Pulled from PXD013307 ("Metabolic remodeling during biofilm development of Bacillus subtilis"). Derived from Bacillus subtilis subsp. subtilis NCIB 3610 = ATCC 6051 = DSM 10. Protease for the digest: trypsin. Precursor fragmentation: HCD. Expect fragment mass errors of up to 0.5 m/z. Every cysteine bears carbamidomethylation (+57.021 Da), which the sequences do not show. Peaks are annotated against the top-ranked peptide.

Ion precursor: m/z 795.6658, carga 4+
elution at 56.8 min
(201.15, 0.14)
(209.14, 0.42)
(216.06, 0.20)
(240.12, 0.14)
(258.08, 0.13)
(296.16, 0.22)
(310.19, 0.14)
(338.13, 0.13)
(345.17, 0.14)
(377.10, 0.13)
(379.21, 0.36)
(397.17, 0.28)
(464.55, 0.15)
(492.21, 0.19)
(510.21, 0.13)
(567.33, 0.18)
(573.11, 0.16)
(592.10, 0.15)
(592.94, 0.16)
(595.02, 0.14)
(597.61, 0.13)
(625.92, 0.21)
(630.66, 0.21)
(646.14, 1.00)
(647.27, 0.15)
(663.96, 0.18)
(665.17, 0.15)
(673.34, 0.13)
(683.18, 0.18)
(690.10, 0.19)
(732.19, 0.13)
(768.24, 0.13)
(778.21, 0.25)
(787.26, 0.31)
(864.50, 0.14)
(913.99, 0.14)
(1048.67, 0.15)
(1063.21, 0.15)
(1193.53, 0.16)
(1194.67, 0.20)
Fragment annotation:
| m/z | ion |
|---|---|
| 258.08 | y2-H2O |
| 310.19 | b3 |
| 379.21 | b4-H2O |
| 397.17 | b4 |
| 492.21 | b5-H2O |
| 510.21 | b5 |
| 597.61 | y11(2+) |
| 646.14 | y12(2+) |
| 663.96 | b12(2+) |
| 1193.53 | y11 |
Proposed peptide: [Gln->pyro-Glu]-QVVSLVNEHLHSMTLMSPPESIHALGLEK
Assignment confidence: probable, 90%
Mass error: +5.8 ppm
Explained intensity: 34%
Backbone bonds with an ion: 6 of 28
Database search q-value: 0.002
From protein: Uncharacterized N-acetyltransferase YsnE (ysnE, P94562)
Protein positions: 12-40
Organism: Bacillus subtilis
Precursor neutral mass: 3178.634 Da